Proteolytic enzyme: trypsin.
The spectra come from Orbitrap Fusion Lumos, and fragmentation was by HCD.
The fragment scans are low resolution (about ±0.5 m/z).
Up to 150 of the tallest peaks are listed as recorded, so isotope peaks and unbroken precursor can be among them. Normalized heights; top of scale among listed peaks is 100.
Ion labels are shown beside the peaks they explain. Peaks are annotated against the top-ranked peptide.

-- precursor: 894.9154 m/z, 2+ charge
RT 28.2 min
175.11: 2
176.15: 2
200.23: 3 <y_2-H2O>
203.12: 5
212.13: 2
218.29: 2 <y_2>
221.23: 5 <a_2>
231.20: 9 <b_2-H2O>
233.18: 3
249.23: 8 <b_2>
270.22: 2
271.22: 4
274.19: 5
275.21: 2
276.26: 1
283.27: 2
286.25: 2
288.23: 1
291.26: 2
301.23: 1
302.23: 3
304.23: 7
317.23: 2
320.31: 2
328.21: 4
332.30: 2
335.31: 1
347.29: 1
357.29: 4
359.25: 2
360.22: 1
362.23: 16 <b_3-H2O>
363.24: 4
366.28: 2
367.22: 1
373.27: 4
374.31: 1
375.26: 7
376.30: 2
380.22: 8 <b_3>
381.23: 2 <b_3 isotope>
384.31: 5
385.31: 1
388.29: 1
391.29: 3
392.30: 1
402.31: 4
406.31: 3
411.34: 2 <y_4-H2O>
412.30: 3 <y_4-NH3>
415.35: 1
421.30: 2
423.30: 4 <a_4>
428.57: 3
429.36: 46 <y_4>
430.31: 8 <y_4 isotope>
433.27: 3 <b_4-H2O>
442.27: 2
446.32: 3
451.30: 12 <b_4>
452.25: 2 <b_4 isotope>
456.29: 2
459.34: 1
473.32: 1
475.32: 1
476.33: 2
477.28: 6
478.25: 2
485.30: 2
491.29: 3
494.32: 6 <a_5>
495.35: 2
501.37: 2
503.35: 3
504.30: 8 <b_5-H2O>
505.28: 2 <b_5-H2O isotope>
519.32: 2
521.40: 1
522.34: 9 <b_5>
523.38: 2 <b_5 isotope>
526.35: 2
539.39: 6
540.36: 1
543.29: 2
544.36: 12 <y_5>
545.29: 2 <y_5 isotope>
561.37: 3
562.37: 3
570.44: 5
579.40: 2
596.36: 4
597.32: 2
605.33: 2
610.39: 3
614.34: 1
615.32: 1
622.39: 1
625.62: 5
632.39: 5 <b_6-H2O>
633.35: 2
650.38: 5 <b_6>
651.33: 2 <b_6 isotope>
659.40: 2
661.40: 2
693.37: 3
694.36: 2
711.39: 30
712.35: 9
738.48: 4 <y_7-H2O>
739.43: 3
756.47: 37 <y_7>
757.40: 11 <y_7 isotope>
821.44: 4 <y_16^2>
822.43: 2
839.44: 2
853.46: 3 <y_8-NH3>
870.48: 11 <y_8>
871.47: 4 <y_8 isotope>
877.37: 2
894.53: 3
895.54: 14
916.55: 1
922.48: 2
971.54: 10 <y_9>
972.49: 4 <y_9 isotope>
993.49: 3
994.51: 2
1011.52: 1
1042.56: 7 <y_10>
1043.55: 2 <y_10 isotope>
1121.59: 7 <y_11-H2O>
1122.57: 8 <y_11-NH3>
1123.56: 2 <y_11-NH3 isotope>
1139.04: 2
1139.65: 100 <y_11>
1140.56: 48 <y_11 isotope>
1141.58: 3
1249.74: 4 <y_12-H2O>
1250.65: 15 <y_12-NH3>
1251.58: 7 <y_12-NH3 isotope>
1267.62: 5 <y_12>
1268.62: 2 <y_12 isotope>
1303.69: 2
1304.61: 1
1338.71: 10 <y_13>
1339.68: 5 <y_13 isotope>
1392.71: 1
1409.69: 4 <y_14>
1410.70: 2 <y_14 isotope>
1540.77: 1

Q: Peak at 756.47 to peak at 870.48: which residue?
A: The gap amounts to 114.01; the matching residue is asparagine (N) at residue mass 114.04.

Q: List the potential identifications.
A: FTMAAQPATNPDDPNAK (0.99)

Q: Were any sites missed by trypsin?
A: There are none.

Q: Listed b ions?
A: b2, b3, b4, b5 and b6.

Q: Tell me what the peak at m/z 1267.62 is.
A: The peak at m/z 1267.62 is y_12: the last 12 residues (QPATNPDDPNAK), charge 1+.